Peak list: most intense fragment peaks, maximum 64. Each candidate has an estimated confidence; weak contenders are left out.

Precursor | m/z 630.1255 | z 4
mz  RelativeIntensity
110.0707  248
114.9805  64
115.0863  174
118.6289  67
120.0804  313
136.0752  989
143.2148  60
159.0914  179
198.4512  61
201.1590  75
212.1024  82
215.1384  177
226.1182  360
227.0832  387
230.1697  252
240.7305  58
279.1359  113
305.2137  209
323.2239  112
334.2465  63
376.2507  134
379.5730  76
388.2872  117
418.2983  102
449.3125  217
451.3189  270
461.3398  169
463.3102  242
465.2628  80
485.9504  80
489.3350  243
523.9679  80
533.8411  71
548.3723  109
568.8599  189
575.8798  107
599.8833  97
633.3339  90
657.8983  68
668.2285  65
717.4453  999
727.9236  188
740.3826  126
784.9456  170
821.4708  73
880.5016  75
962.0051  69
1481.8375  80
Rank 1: (+304.21)-AILDYPQVDSDLK(+304.21)K(+304.21)
Chance of being right: 90%
Mods: a TMTpro tag on the N-terminus, a TMTpro tag on K13 and a TMTpro tag on K14
Molecular formula: C96[13C]21H192N20[15N]6O33
Precursor mass error: +2.3 ppm
Backbone bonds with an ion: 6 of 13
Ions assigned: 717.4453: b4 | 136.0752: imm Y | 451.3189: y1 | 489.3350: b2 | 305.2137: cleaved tag | 461.3398: a2 | 376.2507: b1 | 599.8833: y5++ | 880.5016: b5

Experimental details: Digestion was done with trypsin. Spectra from Orbitrap Exploris 480. Fragment peaks have been charge-reduced to 1+ wherever their charge could be determined.